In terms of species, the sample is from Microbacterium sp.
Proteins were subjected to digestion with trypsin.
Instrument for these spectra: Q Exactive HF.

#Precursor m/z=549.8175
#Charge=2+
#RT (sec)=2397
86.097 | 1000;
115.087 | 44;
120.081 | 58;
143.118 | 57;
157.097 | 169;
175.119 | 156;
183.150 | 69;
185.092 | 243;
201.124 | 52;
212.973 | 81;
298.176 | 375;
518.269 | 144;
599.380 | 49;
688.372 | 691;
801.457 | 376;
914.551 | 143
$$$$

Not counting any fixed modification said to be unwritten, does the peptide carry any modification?
None.

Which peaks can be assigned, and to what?
175.119 → y1 +R
518.269 → y5
688.372 → y7 +GI
801.457 → y8 +I
914.551 → y9 +L
185.092 → b2 +SP
298.176 → b3 +L
157.097 → a2
86.097 → imm L/I

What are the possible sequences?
{"SPLIGIGQSAR": "99%"}

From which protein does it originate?
ATP-dependent helicase (F6W70_02595, A0AAD3X352, Microbacterium maritypicum), residues 101 to 111; the same sequence is also encoded elsewhere (other genes: 3).

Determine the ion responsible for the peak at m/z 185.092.
The annotation at m/z 185.092 is b2, which stands for the first 2 residues (SP), charge 1+.

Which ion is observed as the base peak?
That's imm L/I at m/z 86.097, in other words the immonium ion of leucine or isoleucine.

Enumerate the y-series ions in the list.
y1, y5, y7, y8 and y9.